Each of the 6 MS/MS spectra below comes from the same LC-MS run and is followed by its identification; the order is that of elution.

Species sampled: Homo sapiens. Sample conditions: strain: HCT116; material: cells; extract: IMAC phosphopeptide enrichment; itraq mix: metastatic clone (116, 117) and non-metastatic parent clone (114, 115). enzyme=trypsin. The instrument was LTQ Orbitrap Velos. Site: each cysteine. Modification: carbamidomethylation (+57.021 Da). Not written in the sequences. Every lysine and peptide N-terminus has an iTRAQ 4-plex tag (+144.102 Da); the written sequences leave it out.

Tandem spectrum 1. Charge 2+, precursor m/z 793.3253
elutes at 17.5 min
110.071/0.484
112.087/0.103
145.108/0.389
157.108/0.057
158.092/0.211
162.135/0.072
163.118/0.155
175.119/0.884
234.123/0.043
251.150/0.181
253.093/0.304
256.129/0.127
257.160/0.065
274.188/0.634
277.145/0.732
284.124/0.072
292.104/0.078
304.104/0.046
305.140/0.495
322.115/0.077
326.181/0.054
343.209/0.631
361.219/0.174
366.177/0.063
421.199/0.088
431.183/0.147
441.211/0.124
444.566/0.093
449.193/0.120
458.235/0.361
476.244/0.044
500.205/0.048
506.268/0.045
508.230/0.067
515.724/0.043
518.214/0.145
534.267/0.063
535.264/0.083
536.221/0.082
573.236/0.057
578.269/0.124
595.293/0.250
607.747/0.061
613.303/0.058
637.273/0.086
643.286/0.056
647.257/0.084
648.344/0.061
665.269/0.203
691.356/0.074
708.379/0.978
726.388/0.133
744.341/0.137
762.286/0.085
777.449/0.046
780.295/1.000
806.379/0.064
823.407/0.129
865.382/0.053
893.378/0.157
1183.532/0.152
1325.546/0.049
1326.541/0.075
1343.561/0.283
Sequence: CGSSEDLHDS[Phospho]VR
Confidence: 0.99
Elemental formula: C56[13C]3H97N19[15N]O27PS
Protein match: Hepatoma-derived growth factor-related protein 2 (HDGFL2, Q7Z4V5)
Order not shown by the fragments: G2-S3
Peaks accounted for: immonium H = 110.071, immonium R-NH3 = 112.087, cleaved tag = 145.108, y1-H2O+ = 157.108, y1-NH3+ = 158.092, y1+ = 175.119, internal LH = 251.150, internal HD = 253.093, y2-NH3+ = 257.160, y2+ = 274.188, a1+ = 277.145, b1+ = 305.140, y3-H3PO4+ = 343.209, internal DLH = 366.177, a3+ = 421.199, b3-H2O+ = 431.183, b3+ = 449.193, y4-H3PO4+ = 458.235, a4+ = 508.230, b8++ = 515.724, b4-H2O+ = 518.214, b4+ = 536.221, b9++ = 573.236, y5-H3PO4+ = 595.293, b10-H3PO4++ = 607.747, a5+ = 637.273, b5-H2O+ = 647.257, b5+ = 665.269, y6-H3PO4+ = 708.379, precursor-H3PO4++ = 744.341, b6-H2O+ = 762.286, b6+ = 780.295, y7-H3PO4+ = 823.407, a7+ = 865.382, b7+ = 893.378, y11-H3PO4+ = 1183.532

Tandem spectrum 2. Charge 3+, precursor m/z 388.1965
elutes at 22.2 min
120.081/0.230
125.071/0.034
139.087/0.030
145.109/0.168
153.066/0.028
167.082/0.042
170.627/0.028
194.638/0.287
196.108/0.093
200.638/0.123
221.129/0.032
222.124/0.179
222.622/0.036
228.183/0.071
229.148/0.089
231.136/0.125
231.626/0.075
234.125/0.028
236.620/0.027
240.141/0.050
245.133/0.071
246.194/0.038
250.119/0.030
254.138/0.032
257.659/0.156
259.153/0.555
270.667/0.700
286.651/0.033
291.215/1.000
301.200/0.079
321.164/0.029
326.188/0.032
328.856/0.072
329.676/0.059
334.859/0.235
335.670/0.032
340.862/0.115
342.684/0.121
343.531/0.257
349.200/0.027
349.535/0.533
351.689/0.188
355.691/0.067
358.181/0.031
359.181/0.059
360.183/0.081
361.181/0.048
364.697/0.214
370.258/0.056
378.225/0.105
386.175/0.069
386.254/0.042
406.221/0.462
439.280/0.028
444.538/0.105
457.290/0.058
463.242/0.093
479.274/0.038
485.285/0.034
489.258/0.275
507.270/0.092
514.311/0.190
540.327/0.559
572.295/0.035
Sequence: NFTTS[Phospho]PK
Confidence: 0.90
Elemental formula: C43[13C]6H80N11[15N]2O17P
Protein match: Ubiquitin carboxyl-terminal hydrolase 4 (USP4, Q13107)
Order not shown by the fragments: T4-S5
Peaks accounted for: immonium F = 120.081, cleaved tag = 145.109, y2++ = 194.638, y3-H3PO4++ = 229.148, b1+ = 259.153, y1+ = 291.215, y2-H2O+ = 370.258, a2+ = 378.225, b2+ = 406.221, y3-H3PO4+ = 457.290, a3+ = 479.274, b3-H2O+ = 489.258, b3+ = 507.270

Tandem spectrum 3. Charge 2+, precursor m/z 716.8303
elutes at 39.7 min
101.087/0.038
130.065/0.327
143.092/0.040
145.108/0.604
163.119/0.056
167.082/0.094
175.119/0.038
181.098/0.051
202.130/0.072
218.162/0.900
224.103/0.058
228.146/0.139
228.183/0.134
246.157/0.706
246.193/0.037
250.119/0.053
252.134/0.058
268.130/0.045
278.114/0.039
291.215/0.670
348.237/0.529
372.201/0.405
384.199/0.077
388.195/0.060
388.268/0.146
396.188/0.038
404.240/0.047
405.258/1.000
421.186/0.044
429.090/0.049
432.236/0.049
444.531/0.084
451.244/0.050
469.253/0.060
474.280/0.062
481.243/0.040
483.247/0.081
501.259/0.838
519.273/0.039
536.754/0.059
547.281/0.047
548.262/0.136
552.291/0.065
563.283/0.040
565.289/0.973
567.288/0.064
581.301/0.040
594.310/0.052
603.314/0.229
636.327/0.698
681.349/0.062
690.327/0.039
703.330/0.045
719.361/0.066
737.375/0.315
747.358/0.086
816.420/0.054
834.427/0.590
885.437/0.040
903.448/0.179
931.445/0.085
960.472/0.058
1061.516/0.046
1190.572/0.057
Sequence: TWS[Phospho]PTACGGK
Confidence: 0.99
Elemental formula: C53[13C]6H94N15[15N]2O20PS
Protein match: SH2 domain-containing adapter protein B (SHB, Q15464)
Order not shown by the fragments: none
Peaks accounted for: cleaved tag = 145.108, a1+ = 218.162, b1+ = 246.157, y1+ = 291.215, y2+ = 348.237, a2+ = 404.240, y3+ = 405.258, b2+ = 432.236, b3-H3PO4+ = 501.259, y4-H2O+ = 547.281, y4-NH3+ = 548.262, y4+ = 565.289, y5+ = 636.327, y6-H2O+ = 719.361, y6+ = 737.375, y7-H2O+ = 816.420, y7+ = 834.427, y8-H3PO4+ = 903.448

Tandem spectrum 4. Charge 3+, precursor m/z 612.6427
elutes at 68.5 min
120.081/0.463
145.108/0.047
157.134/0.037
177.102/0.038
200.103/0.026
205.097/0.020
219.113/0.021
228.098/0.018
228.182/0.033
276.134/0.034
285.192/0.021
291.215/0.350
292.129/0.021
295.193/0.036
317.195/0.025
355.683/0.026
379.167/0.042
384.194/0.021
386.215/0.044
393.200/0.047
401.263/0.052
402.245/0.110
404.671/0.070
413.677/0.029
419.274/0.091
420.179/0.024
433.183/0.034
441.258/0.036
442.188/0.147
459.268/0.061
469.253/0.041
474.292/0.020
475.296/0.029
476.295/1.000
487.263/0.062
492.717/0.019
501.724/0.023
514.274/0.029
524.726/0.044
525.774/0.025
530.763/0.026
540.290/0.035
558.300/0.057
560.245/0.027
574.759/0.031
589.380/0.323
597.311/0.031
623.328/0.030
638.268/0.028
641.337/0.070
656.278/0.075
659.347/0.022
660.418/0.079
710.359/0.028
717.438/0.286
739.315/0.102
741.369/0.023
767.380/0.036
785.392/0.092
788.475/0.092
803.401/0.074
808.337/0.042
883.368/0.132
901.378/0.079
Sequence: ATS[Phospho]TATSGFAGAIGQK
Confidence: 0.85
Runners-up: ATST[Phospho]ATSGFAGAIGQK (0.10)
The doubt is over which residue is modified.
Elemental formula: C70[13C]6H127N20[15N]2O28P
Protein match: Peroxisomal multifunctional enzyme type 2 (HSD17B4, P51659)
Order not shown by the fragments: A1-T2, S3-A5, T6-G8
Peaks accounted for for the leading candidate: immonium F = 120.081, cleaved tag = 145.108, internal GF-CO = 177.102, internal AGA = 200.103, internal GF = 205.097, internal FA = 219.113, internal GFA = 276.134, y1+ = 291.215, internal SGF = 292.129, y4++ = 295.193, b2+ = 317.195, b3-H3PO4+ = 386.215, y2-H2O+ = 401.263, y2-NH3+ = 402.245, y2+ = 419.274, y3-NH3+ = 459.268, y3+ = 476.295, b4-H3PO4+ = 487.263, b5-H3PO4+ = 558.300, y4+ = 589.380, b5-H2O+ = 638.268, b5+ = 656.278, b6-H3PO4+ = 659.347, y5+ = 660.418, y6+ = 717.438, b6-H2O+ = 739.315, y7+ = 788.475, b8-H3PO4+ = 803.401, b8-H2O+ = 883.368, b8+ = 901.378

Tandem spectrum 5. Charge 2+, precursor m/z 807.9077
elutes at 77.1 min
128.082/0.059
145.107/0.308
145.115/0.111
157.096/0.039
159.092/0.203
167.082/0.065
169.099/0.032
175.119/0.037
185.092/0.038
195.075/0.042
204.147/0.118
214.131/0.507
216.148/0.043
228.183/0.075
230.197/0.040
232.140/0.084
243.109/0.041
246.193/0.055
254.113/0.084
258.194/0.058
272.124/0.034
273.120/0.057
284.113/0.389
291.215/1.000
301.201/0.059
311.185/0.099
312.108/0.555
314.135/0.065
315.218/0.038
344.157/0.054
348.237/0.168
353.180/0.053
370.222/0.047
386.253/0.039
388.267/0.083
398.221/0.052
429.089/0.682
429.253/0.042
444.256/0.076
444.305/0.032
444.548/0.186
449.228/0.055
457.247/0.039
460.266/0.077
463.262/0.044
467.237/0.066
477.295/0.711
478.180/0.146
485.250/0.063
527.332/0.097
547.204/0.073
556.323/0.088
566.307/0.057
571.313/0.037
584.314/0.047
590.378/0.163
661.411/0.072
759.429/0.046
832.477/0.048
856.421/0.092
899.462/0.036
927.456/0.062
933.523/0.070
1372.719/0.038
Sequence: S[Phospho]PSSVTGNALWK
Confidence: 0.99
Elemental formula: C63[13C]6H112N17[15N]2O23P
Protein match: Telomeric repeat-binding factor 2-interacting protein 1 (TERF2IP, Q9NYB0)
Order not shown by the fragments: P2-V5, G7-N8
Peaks accounted for: cleaved tag = 145.107, internal PS-CO = 157.096, immonium W = 159.092, internal PS-H2O = 167.082, internal PS = 185.092, internal GNA = 243.109, internal PSS-H2O = 254.113, internal PSS = 272.124, internal TGN = 273.120, a1+ = 284.113, y1+ = 291.215, b2-H3PO4+ = 311.185, b1+ = 312.108, internal TGNA = 344.157, b3-H3PO4+ = 398.221, y2-NH3+ = 460.266, y2+ = 477.295, b3-H2O+ = 478.180, b4-H3PO4+ = 485.250, b5-H3PO4+ = 584.314, y3+ = 590.378, y4+ = 661.411, y6+ = 832.477, b8-H3PO4+ = 856.421, b9-H3PO4+ = 927.456, y7+ = 933.523

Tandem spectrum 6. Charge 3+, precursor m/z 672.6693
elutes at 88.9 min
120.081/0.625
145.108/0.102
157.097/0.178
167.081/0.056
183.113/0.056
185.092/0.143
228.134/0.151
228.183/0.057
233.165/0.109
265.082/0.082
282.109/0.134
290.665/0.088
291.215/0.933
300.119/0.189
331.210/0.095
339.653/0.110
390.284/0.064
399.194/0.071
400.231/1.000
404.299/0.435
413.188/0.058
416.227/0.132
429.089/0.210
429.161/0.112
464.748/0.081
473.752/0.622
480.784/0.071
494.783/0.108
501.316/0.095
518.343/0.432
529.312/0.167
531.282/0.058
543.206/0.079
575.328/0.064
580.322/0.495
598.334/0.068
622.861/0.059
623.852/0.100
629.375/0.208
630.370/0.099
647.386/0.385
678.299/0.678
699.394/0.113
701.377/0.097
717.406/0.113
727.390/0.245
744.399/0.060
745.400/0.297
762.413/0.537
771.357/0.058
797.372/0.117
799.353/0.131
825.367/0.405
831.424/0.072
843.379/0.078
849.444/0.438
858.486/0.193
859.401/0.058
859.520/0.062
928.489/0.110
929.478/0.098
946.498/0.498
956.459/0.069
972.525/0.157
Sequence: SVS[Phospho]PTFLNPSDENLK
Confidence: 0.99
Elemental formula: C80[13C]6H139N20[15N]2O31P
Protein match: A-kinase anchor protein 11 (AKAP11, Q9UKA4)
Order not shown by the fragments: S1-V2, S3-F6
Peaks accounted for: immonium F = 120.081, cleaved tag = 145.108, internal PS-CO = 157.097, internal PS-H2O = 167.081, internal PS = 185.092, internal LN = 228.134, internal PSD-H2O = 282.109, y1+ = 291.215, internal PSD = 300.119, b2+ = 331.210, b3-H3PO4+ = 400.231, y2+ = 404.299, internal PSDE = 429.161, y7-H2O++ = 464.748, y7++ = 473.752, y3-NH3+ = 501.316, y3+ = 518.343, internal PSDEN = 543.206, b5-H3PO4+ = 598.334, y4-H2O+ = 629.375, y4+ = 647.386, b5-H2O+ = 678.299, y5-H2O+ = 744.399, b6-H3PO4+ = 745.400, y5+ = 762.413, b6-H2O+ = 825.367, b6+ = 843.379, y6+ = 849.444, b7-H3PO4+ = 858.486, y7-H2O+ = 928.489, y7-NH3+ = 929.478, y7+ = 946.498, b7+ = 956.459, b8-H3PO4+ = 972.525